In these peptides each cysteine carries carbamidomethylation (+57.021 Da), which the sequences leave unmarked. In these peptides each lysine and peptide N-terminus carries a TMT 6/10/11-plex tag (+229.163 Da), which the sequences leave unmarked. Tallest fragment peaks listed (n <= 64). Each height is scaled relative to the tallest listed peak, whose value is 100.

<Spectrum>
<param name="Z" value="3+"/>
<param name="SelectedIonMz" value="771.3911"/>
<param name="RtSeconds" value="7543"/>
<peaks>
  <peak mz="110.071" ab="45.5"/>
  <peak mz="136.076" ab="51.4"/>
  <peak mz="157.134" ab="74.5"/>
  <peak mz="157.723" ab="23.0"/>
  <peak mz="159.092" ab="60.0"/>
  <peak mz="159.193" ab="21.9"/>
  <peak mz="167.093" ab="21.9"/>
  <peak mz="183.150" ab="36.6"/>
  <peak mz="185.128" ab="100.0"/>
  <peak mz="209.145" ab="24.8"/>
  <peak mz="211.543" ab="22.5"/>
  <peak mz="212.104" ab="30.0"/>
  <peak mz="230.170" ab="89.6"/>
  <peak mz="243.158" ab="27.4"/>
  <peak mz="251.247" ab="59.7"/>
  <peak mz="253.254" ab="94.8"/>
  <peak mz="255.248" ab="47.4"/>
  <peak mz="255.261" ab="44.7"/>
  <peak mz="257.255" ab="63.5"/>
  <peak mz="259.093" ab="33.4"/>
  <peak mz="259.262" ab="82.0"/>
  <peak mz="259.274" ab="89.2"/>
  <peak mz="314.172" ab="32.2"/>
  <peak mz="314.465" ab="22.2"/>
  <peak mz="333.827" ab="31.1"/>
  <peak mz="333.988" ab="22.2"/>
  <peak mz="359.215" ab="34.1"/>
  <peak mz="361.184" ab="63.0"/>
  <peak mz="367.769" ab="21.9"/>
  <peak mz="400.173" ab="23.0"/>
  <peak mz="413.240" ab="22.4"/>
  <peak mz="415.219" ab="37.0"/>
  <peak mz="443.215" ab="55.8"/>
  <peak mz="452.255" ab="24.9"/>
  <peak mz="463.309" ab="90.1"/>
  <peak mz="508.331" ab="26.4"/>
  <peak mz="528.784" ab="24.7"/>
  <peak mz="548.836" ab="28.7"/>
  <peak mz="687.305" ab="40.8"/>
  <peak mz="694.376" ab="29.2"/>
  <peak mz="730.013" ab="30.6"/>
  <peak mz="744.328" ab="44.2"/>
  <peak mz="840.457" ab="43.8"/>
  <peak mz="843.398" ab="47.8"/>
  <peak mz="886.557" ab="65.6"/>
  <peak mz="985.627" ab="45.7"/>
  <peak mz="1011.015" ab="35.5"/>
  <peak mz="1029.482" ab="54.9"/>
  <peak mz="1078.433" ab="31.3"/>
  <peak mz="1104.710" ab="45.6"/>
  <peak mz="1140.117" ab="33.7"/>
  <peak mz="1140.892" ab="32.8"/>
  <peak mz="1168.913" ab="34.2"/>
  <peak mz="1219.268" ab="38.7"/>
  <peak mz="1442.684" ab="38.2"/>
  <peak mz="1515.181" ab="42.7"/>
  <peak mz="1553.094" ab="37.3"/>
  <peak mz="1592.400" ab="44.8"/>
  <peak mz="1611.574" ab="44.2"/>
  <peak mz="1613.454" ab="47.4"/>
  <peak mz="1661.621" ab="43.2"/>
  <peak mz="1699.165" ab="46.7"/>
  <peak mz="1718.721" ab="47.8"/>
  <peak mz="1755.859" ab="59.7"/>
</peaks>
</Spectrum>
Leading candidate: EPHTYLAIEWVGPNDGER (90%)
PTMs: only the fixed ones | Formula: C101[13C]4H155N26[15N]O32 | Calculated mass: 2311.1436 Da | Error: +3.4 ppm | Share of listed intensity explained: 20% | From protein: NAD(P)H oxidase (H2O2-forming) (MGAL_10B003361, A0A8B6EV54) | Protein's organism: Mytilus galloprovincialis | Stretches of unproven order: P2-T4, Y5-E9, P13-D15, G16-R18
Matched peaks:
m/z 361.184: y3
m/z 687.305: y6
m/z 744.328: y7
m/z 843.398: y8
m/z 1029.482: y9
m/z 359.215: b1
m/z 694.376: b4
m/z 110.071: imm(H)
m/z 136.076: imm(Y)
m/z 159.092: imm(W)
m/z 230.170: cleaved tag

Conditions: Sample species: Mytilus galloprovincialis. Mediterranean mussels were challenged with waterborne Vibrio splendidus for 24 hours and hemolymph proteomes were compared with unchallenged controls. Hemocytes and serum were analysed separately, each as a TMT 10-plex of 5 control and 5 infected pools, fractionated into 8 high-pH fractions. Digestion protease: trypsin. Mass spectrometer: LTQ Orbitrap Elite.